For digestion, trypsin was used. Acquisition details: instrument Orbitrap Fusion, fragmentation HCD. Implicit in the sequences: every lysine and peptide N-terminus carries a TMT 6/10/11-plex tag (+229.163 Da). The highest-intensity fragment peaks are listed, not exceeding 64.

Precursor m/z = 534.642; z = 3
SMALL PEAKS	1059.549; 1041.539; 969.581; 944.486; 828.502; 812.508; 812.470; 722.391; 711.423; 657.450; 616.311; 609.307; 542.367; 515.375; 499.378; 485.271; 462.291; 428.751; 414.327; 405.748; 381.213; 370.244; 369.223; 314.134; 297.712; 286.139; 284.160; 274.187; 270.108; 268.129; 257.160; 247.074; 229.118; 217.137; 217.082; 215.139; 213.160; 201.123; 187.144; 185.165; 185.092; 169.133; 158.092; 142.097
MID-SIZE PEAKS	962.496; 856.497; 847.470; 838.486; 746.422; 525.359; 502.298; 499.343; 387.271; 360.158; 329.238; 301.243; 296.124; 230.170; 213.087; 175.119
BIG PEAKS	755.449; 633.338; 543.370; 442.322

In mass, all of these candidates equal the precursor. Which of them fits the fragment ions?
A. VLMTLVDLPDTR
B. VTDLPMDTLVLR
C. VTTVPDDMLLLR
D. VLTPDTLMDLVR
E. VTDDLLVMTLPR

Answer: D

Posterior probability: 99%
Annotated peaks:
y1-NH3: 158.09
y1: 175.12
int(PD-CO): 185.09
int(LV-CO): 185.17
int(LT-CO): 187.14
int(DL-CO): 201.12
int(PD): 213.09
int(LV): 213.16
int(LT): 215.14
int(DT): 217.08
int(DL): 229.12
whole tag: 230.17
int(MD): 247.07
y2-NH3: 257.16
y2: 274.19
int(TPD-H2O): 296.12
a1: 301.24
int(TPD): 314.13
b1: 329.24
int(LMD): 360.16
y3-NH3: 370.24
y3: 387.27
a2: 414.33
b2: 442.32
y4-NH3: 485.27
y4: 502.30
a3: 515.38
b3-H2O: 525.36
b3: 543.37
y5-NH3: 616.31
y5: 633.34
y6: 746.42
b5: 755.45
a6: 828.50
b6-H2O: 838.49
y7: 847.47
b6: 856.50
y8-H2O: 944.49
y8: 962.50
b7: 969.58
y9-H2O: 1041.54
y9: 1059.55